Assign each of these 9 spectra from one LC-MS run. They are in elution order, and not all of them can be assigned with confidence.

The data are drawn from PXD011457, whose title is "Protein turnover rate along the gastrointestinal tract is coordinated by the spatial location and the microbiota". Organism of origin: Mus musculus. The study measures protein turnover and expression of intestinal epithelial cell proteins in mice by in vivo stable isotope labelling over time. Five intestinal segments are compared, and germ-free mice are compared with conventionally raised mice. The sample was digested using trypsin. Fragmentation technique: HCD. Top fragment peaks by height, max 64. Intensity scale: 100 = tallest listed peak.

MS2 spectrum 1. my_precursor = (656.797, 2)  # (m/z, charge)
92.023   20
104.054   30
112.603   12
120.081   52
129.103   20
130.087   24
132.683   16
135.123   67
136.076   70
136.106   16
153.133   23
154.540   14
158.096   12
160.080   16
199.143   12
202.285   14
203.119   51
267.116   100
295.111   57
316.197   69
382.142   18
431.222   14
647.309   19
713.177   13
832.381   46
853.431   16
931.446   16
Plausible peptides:
1) MYSPGAGSGAAGER picked at isotope +2 55%
Peak identities:
92.023   20 ?
104.054   30 immonium M
112.603   12 ?
120.081   52 ?
129.103   20 ?
130.087   24 ?
132.683   16 ?
135.123   67 ?
136.076   70 immonium Y
136.106   16 ?
153.133   23 ?
154.540   14 ?
158.096   12 ?
160.080   16 ?
199.143   12 ?
202.285   14 ?
203.119   51 ?
267.116   100 a2
295.111   57 b2
316.197   69 ?
382.142   18 b3
431.222   14 ?
647.309   19 y7
713.177   13 ?
832.381   46 y10
853.431   16 ?
931.446   16 ?

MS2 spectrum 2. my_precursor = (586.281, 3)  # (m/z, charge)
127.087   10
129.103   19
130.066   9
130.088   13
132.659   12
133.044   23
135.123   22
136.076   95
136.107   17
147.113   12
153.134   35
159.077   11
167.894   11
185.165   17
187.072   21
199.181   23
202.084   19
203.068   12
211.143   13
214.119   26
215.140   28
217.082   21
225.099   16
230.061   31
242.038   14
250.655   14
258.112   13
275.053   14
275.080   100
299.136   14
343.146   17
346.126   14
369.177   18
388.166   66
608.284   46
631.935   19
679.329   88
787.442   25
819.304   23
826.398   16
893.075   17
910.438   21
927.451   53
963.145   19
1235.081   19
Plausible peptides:
1) C[Carbamidomethyl]NIINSQTFAAC[Carbamidomethyl]HSK[Label:13C(6)] 99%
Calculated mass: 1755.8128 Da
Matched intensity: 41%
Bond coverage: 7 of 14
Peak identities:
127.087   10 ?
129.103   19 ?
130.066   9 ?
130.088   13 ?
132.659   12 ?
133.044   23 a1
135.123   22 y1-H2O
136.076   95 ?
136.107   17 y1-NH3
147.113   12 ?
153.134   35 y1
159.077   11 ?
167.894   11 ?
185.165   17 ?
187.072   21 ?
199.181   23 ?
202.084   19 ?
203.068   12 ?
211.143   13 ?
214.119   26 ?
215.140   28 ?
217.082   21 ?
225.099   16 ?
230.061   31 ?
242.038   14 ?
250.655   14 ?
258.112   13 ?
275.053   14 ?
275.080   100 b2
299.136   14 ?
343.146   17 ?
346.126   14 ?
369.177   18 ?
388.166   66 b3
608.284   46 y5
631.935   19 ?
679.329   88 y6
787.442   25 ?
819.304   23 ?
826.398   16 y7
893.075   17 ?
910.438   21 ?
927.451   53 y8
963.145   19 ?
1235.081   19 ?

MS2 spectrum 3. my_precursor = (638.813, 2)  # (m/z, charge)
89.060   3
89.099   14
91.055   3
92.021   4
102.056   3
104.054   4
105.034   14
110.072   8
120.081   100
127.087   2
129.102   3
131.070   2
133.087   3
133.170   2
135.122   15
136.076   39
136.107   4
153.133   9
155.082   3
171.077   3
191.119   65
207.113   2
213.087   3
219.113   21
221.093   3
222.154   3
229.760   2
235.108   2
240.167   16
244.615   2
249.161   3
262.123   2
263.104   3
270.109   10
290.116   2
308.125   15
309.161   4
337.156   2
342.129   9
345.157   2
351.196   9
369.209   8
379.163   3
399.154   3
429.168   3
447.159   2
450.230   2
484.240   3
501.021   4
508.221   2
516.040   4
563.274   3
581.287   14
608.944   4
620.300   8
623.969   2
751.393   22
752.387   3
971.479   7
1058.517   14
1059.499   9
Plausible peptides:
1) AFSGYLGPDESK[Label:13C(6)] 99%
Calculated mass: 1275.6079 Da
Matched intensity: 78%
Bond coverage: 8 of 11
Peak identities:
89.060   3 ?
89.099   14 ?
91.055   3 ?
92.021   4 ?
102.056   3 immonium E
104.054   4 ?
105.034   14 ?
110.072   8 ?
120.081   100 immonium F
127.087   2 internal-GP-CO
129.102   3 ?
131.070   2 ?
133.087   3 ?
133.170   2 ?
135.122   15 y1-H2O
136.076   39 immonium Y
136.107   4 y1-NH3
153.133   9 y1
155.082   3 internal-GP
171.077   3 ?
191.119   65 a2
207.113   2 internal-FS-CO
213.087   3 internal-PD
219.113   21 b2
221.093   3 internal-GY
222.154   3 y2-H2O
229.760   2 ?
235.108   2 internal-FS
240.167   16 y2
244.615   2 ?
249.161   3 ?
262.123   2 ?
263.104   3 ?
270.109   10 internal-GPD
290.116   2 internal-SGY-H2O
308.125   15 internal-SGY
309.161   4 ?
337.156   2 ?
342.129   9 internal-PDE
345.157   2 b4-H2O
351.196   9 y3-H2O
369.209   8 y3
379.163   3 ?
399.154   3 internal-GPDE
429.168   3 ?
447.159   2 ?
450.230   2 ?
484.240   3 y4
501.021   4 ?
508.221   2 b5-H2O
516.040   4 ?
563.274   3 y5-H2O
581.287   14 y5
608.944   4 ?
620.300   8 y6-H2O
623.969   2 ?
751.393   22 y7
752.387   3 ?
971.479   7 y9
1058.517   14 y10
1059.499   9 ?

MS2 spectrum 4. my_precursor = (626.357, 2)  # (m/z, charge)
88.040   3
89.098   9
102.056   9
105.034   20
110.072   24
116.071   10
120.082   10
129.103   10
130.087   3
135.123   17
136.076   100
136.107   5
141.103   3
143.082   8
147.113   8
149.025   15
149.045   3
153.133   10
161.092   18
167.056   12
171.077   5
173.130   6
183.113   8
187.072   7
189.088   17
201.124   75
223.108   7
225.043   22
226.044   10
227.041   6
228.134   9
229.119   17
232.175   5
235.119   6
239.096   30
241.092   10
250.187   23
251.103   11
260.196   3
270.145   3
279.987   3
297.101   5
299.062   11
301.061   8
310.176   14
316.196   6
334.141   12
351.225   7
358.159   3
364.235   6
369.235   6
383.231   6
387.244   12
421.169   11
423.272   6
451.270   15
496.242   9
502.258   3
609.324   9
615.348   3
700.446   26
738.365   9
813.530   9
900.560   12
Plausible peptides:
1) STYSISIIHPK[Label:13C(6)] 99%
Calculated mass: 1250.6966 Da
Matched intensity: 42%
Bond coverage: 7 of 10
Peak identities:
88.040   3 ?
89.098   9 ?
102.056   9 ?
105.034   20 ?
110.072   24 immonium H
116.071   10 ?
120.082   10 ?
129.103   10 ?
130.087   3 ?
135.123   17 y1-H2O
136.076   100 immonium Y
136.107   5 y1-NH3
141.103   3 ?
143.082   8 ?
147.113   8 ?
149.025   15 ?
149.045   3 ?
153.133   10 y1
161.092   18 a2
167.056   12 ?
171.077   5 b2-H2O
173.130   6 ?
183.113   8 ?
187.072   7 ?
189.088   17 b2
201.124   75 ?
223.108   7 ?
225.043   22 ?
226.044   10 ?
227.041   6 ?
228.134   9 ?
229.119   17 ?
232.175   5 y2-H2O
235.119   6 ?
239.096   30 ?
241.092   10 ?
250.187   23 y2
251.103   11 ?
260.196   3 ?
270.145   3 ?
279.987   3 ?
297.101   5 ?
299.062   11 ?
301.061   8 ?
310.176   14 ?
316.196   6 ?
334.141   12 b3-H2O
351.225   7 ?
358.159   3 ?
364.235   6 internal-IIH
369.235   6 y3-H2O
383.231   6 ?
387.244   12 y3
421.169   11 b4-H2O
423.272   6 ?
451.270   15 internal-SIIH
496.242   9 ?
502.258   3 ?
609.324   9 ?
615.348   3 ?
700.446   26 y6
738.365   9 ?
813.530   9 y7
900.560   12 y8

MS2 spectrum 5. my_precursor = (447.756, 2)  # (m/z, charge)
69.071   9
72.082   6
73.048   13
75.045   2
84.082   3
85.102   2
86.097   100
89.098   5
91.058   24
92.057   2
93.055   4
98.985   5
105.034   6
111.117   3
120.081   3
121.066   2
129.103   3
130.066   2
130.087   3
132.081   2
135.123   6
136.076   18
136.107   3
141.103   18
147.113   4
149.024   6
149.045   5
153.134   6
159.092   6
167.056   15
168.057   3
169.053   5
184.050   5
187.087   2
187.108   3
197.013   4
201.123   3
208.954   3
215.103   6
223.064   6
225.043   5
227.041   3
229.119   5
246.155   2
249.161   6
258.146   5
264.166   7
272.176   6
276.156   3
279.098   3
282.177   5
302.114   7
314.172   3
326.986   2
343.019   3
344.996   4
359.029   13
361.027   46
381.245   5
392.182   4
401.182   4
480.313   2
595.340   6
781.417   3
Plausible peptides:
1) IWDVVEK[Label:13C(6)] 95%
Calculated mass: 893.4954 Da
Matched intensity: 35%
Bond coverage: 6 of 6
Peak identities:
69.071   9 ?
72.082   6 immonium V
73.048   13 ?
75.045   2 ?
84.082   3 ?
85.102   2 ?
86.097   100 immonium L/I
89.098   5 ?
91.058   24 ?
92.057   2 ?
93.055   4 ?
98.985   5 ?
105.034   6 ?
111.117   3 ?
120.081   3 ?
121.066   2 ?
129.103   3 ?
130.066   2 ?
130.087   3 ?
132.081   2 ?
135.123   6 y1-H2O
136.076   18 ?
136.107   3 y1-NH3
141.103   18 ?
147.113   4 ?
149.024   6 ?
149.045   5 ?
153.134   6 y1
159.092   6 immonium W
167.056   15 ?
168.057   3 ?
169.053   5 ?
184.050   5 ?
187.087   2 ?
187.108   3 ?
197.013   4 ?
201.123   3 ?
208.954   3 ?
215.103   6 ?
223.064   6 ?
225.043   5 ?
227.041   3 ?
229.119   5 ?
246.155   2 ?
249.161   6 ?
258.146   5 ?
264.166   7 y2-H2O
272.176   6 a2
276.156   3 ?
279.098   3 ?
282.177   5 y2
302.114   7 ?
314.172   3 internal-DVV
326.986   2 ?
343.019   3 ?
344.996   4 ?
359.029   13 ?
361.027   46 ?
381.245   5 y3
392.182   4 ?
401.182   4 internal-WDV
480.313   2 y4
595.340   6 y5
781.417   3 y6

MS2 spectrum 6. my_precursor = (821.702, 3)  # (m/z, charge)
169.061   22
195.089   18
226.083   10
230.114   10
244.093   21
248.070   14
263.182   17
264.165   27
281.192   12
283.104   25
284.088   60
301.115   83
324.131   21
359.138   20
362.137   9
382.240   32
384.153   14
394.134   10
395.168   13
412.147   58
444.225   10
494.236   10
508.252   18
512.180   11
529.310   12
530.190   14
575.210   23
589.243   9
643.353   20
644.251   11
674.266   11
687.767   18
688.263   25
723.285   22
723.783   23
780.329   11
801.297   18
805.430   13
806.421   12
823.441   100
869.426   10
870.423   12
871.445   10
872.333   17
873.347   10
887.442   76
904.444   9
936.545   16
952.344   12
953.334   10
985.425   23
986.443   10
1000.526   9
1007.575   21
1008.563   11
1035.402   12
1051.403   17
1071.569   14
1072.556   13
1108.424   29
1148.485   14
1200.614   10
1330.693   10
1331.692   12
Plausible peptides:
1) QGDQYSC[Carbamidomethyl]MVGHEALPM[Oxidation]NFTQK[Label:13C(6)] 85%
Calculated mass: 2462.0760 Da
Matched intensity: 71%
Bond coverage: 9 of 20
Peak identities:
169.061   22 b2-NH3
195.089   18 internal-GH
226.083   10 ?
230.114   10 internal-TQ
244.093   21 internal-DQ
248.070   14 internal-SC[Carbamidomethyl]
263.182   17 y2-H2O
264.165   27 y2-NH3
281.192   12 y2
283.104   25 b3-H2O
284.088   60 b3-NH3
301.115   83 b3
324.131   21 internal-GHE
359.138   20 internal-PM[Oxidation]N
362.137   9 ?
382.240   32 y3
384.153   14 ?
394.134   10 ?
395.168   13 internal-GHEA
412.147   58 b4-NH3
444.225   10 y7^2
494.236   10 ?
508.252   18 ?
512.180   11 ?
529.310   12 y4
530.190   14 ?
575.210   23 b5-NH3
589.243   9 ?
643.353   20 y5
644.251   11 ?
674.266   11 ?
687.767   18 b12-H2O^2
688.263   25 b12-NH3^2
723.285   22 b13-H2O^2
723.783   23 b13-NH3^2
780.329   11 ?
801.297   18 ?
805.430   13 ?
806.421   12 ?
823.441   100 y7-CH4SO
869.426   10 y7-H2O
870.423   12 y7-NH3
871.445   10 ?
872.333   17 ?
873.347   10 ?
887.442   76 y7
904.444   9 ?
936.545   16 ?
952.344   12 ?
953.334   10 ?
985.425   23 ?
986.443   10 ?
1000.526   9 y8
1007.575   21 ?
1008.563   11 ?
1035.402   12 ?
1051.403   17 b9-H2O
1071.569   14 y9
1072.556   13 ?
1108.424   29 b10-H2O
1148.485   14 ?
1200.614   10 y10
1330.693   10 y12-CH4SO
1331.692   12 y12-CH4SO isotope

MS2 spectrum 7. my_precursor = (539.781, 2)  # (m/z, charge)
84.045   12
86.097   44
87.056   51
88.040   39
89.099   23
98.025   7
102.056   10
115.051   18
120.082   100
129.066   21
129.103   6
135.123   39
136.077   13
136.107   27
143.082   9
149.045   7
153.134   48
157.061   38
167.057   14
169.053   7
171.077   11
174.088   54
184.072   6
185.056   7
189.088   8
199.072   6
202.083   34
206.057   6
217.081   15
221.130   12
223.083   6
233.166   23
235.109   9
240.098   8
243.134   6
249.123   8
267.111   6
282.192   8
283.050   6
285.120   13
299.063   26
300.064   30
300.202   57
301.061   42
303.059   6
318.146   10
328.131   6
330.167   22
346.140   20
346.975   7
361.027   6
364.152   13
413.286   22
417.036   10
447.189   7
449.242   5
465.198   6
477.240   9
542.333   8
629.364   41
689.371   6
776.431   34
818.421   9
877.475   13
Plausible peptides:
1) NSTFSELFK[Label:13C(6)] 99%
Calculated mass: 1077.5438 Da
Matched intensity: 64%
Bond coverage: 7 of 8
Peak identities:
84.045   12 immonium E-H2O
86.097   44 immonium L/I
87.056   51 a1
88.040   39 ?
89.099   23 ?
98.025   7 ?
102.056   10 immonium E
115.051   18 ?
120.082   100 immonium F
129.066   21 ?
129.103   6 ?
135.123   39 y1-H2O
136.077   13 ?
136.107   27 y1-NH3
143.082   9 ?
149.045   7 ?
153.134   48 y1
157.061   38 ?
167.057   14 ?
169.053   7 ?
171.077   11 internal-ST-H2O
174.088   54 a2
184.072   6 b2-H2O
185.056   7 b2-NH3
189.088   8 internal-ST
199.072   6 internal-SE-H2O
202.083   34 b2
206.057   6 ?
217.081   15 internal-SE
221.130   12 internal-TF-CO
223.083   6 ?
233.166   23 ?
235.109   9 internal-FS
240.098   8 ?
243.134   6 internal-EL
249.123   8 internal-TF
267.111   6 ?
282.192   8 y2-H2O
283.050   6 ?
285.120   13 b3-H2O
299.063   26 ?
300.064   30 ?
300.202   57 y2
301.061   42 ?
303.059   6 ?
318.146   10 ?
328.131   6 ?
330.167   22 internal-SEL
346.140   20 internal-FSE-H2O
346.975   7 ?
361.027   6 ?
364.152   13 internal-FSE
413.286   22 y3
417.036   10 ?
447.189   7 ?
449.242   5 ?
465.198   6 internal-TFSE
477.240   9 ?
542.333   8 y4
629.364   41 y5
689.371   6 ?
776.431   34 y6
818.421   9 ?
877.475   13 y7

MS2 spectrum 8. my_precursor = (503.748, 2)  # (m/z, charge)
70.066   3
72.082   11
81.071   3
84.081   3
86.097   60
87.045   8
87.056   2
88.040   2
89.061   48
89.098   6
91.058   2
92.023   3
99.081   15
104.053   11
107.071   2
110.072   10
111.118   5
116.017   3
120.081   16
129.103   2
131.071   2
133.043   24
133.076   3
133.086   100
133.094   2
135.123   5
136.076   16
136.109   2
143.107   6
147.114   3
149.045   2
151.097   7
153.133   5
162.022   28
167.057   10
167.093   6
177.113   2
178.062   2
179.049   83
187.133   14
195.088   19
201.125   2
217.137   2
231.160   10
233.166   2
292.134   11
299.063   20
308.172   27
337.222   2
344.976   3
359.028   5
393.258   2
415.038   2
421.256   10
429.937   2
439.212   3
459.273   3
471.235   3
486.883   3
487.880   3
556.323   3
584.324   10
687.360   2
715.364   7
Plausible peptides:
1) GHLLYMLC[Carbamidomethyl] 98%
Calculated mass: 1005.4776 Da
Matched intensity: 43%
Bond coverage: 6 of 7
Specificity: one end was not made by the enzyme
Peak identities:
70.066   3 ?
72.082   11 ?
81.071   3 ?
84.081   3 ?
86.097   60 immonium L/I
87.045   8 ?
87.056   2 ?
88.040   2 ?
89.061   48 ?
89.098   6 ?
91.058   2 ?
92.023   3 ?
99.081   15 ?
104.053   11 immonium M
107.071   2 ?
110.072   10 immonium H
111.118   5 ?
116.017   3 ?
120.081   16 ?
129.103   2 ?
131.071   2 ?
133.043   24 immonium C(cam)
133.076   3 ?
133.086   100 ?
133.094   2 ?
135.123   5 ?
136.076   16 immonium Y
136.109   2 ?
143.107   6 ?
147.114   3 ?
149.045   2 ?
151.097   7 ?
153.133   5 ?
162.022   28 ?
167.057   10 ?
167.093   6 a2
177.113   2 ?
178.062   2 ?
179.049   83 y1
187.133   14 ?
195.088   19 b2
201.125   2 ?
217.137   2 ?
231.160   10 ?
233.166   2 ?
292.134   11 y2
299.063   20 ?
308.172   27 b3
337.222   2 ?
344.976   3 ?
359.028   5 ?
393.258   2 ?
415.038   2 ?
421.256   10 b4
429.937   2 ?
439.212   3 ?
459.273   3 ?
471.235   3 ?
486.883   3 ?
487.880   3 ?
556.323   3 a5
584.324   10 b5
687.360   2 ?
715.364   7 b6

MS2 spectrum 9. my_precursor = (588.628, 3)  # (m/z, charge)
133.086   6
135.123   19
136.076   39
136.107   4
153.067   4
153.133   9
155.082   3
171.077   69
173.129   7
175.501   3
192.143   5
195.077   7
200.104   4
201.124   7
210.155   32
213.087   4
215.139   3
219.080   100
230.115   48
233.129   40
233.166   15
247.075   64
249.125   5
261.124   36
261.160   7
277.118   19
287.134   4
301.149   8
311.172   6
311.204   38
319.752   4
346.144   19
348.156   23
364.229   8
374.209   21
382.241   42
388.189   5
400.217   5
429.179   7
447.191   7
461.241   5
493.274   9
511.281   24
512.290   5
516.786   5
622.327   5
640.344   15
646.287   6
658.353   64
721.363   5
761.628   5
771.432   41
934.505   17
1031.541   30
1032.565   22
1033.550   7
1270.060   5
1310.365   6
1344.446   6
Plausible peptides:
1) DMVTQASPYLFEATGK[Label:13C(6)] 99%
Calculated mass: 1762.8543 Da
Matched intensity: 82%
Bond coverage: 13 of 15
Peak identities:
133.086   6 ?
135.123   19 y1-H2O
136.076   39 immonium Y
136.107   4 y1-NH3
153.067   4 ?
153.133   9 y1
155.082   3 ?
171.077   69 ?
173.129   7 internal-VT-CO
175.501   3 ?
192.143   5 y2-H2O
195.077   7 ?
200.104   4 internal-QA
201.124   7 internal-VT
210.155   32 y2
213.087   4 ?
215.139   3 ?
219.080   100 a2
230.115   48 internal-TQ
233.129   40 internal-PY-CO
233.166   15 internal-LF-CO
247.075   64 b2
249.125   5 internal-FE-CO
261.124   36 internal-PY
261.160   7 internal-LF
277.118   19 internal-FE
287.134   4 internal-QAS
301.149   8 internal-TQA
311.172   6 ?
311.204   38 y3
319.752   4 ?
346.144   19 b3
348.156   23 internal-SPY
364.229   8 y4-H2O
374.209   21 internal-PYL
382.241   42 y4
388.189   5 ?
400.217   5 ?
429.179   7 b4-H2O
447.191   7 b4
461.241   5 internal-SPYL
493.274   9 y5-H2O
511.281   24 y5
512.290   5 ?
516.786   5 ?
622.327   5 ?
640.344   15 y6-H2O
646.287   6 b6
658.353   64 y6
721.363   5 ?
761.628   5 ?
771.432   41 y7
934.505   17 y8
1031.541   30 y9
1032.565   22 ?
1033.550   7 ?
1270.060   5 ?
1310.365   6 ?
1344.446   6 ?